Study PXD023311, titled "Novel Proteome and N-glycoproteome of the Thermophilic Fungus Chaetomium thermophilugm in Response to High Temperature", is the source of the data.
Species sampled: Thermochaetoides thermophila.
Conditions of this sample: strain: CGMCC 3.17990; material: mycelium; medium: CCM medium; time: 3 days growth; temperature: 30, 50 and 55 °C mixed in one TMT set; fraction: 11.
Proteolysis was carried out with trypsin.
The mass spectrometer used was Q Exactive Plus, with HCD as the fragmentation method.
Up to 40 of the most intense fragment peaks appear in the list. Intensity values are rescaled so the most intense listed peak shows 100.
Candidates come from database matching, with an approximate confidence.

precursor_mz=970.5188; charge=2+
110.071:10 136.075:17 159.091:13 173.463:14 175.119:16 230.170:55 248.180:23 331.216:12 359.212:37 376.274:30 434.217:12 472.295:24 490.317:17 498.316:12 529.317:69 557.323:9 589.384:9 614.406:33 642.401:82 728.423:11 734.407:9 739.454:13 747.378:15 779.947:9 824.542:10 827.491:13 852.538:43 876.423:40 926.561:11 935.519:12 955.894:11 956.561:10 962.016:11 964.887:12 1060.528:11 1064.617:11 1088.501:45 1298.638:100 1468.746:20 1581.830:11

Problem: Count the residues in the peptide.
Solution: Number of residues: 15.

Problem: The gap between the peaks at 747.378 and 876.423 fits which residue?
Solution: The step is 129.045; glutamate (E) has residue mass 129.043 and matches it.

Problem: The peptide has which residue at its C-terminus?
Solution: Arginine, R.

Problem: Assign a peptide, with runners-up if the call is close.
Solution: [TMT6plex]-ELGLPIPDEAIEQMR
How sure: near certain, 99%

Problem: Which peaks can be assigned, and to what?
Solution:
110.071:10[none] 136.075:17[none] 159.091:13[none] 173.463:14[none] 175.119:16[y1] 230.170:55[intact tag] 248.180:23[none] 331.216:12[a1] 359.212:37[b1] 376.274:30[none] 434.217:12[y3] 472.295:24[b2] 490.317:17[none] 498.316:12[none] 529.317:69[b3] 557.323:9[none] 589.384:9[none] 614.406:33[a4] 642.401:82[b4] 728.423:11[none] 734.407:9[none] 739.454:13[b5] 747.378:15[y6] 779.947:9[none] 824.542:10[a6] 827.491:13[none] 852.538:43[b6] 876.423:40[y7] 926.561:11[none] 935.519:12[none] 955.894:11[none] 956.561:10[none] 962.016:11[none] 964.887:12[none] 1060.528:11[none] 1064.617:11[b8] 1088.501:45[y9] 1298.638:100[y11] 1468.746:20[y13] 1581.830:11[y14]

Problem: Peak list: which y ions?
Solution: y1, y3, y6, y7, y9, y11, y13 and y14.

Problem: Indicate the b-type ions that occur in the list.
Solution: b1, b2, b3, b4, b5, b6 and b8.

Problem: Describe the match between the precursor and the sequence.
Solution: The m/z should be 970.5217 in theory, so the error is -2.9 ppm.